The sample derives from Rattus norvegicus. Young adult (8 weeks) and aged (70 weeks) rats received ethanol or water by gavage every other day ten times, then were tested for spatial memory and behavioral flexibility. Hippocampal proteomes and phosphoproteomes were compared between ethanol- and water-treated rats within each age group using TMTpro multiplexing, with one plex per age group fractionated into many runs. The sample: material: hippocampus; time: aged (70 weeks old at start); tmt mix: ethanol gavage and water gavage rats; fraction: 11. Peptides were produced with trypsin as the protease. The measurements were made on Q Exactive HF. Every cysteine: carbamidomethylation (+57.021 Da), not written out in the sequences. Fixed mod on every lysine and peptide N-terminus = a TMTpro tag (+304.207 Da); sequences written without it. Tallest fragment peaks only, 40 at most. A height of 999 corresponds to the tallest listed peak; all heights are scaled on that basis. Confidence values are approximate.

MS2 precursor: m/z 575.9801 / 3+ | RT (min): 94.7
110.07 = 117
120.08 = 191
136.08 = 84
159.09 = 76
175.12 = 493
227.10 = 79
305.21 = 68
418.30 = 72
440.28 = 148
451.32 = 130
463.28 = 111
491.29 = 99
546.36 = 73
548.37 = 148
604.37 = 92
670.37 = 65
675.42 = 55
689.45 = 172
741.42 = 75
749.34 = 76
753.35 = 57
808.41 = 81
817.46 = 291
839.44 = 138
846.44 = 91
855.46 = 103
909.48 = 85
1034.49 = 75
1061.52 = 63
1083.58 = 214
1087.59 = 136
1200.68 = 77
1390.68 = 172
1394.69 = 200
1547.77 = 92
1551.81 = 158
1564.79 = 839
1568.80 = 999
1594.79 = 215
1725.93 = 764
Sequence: WLAPDGLIFPDR, carrying a sodium ion in place of a proton (+21.982 Da) at an undetermined site, toss-up, 40%; else none of these, toss-up, 60%
Measured neutral mass: 1724.918 Da
Fragment ions: 120.08 -> Imm-F | 159.09 -> Imm-W | 175.12 -> y1 | 305.21 -> tag ion | 491.29 -> b1 | 675.42 -> b3 | 817.46 -> y7 | 909.48 -> b5 | 1034.49 -> y9-NH3 | 1551.81 -> b11 | 1725.93 -> precursor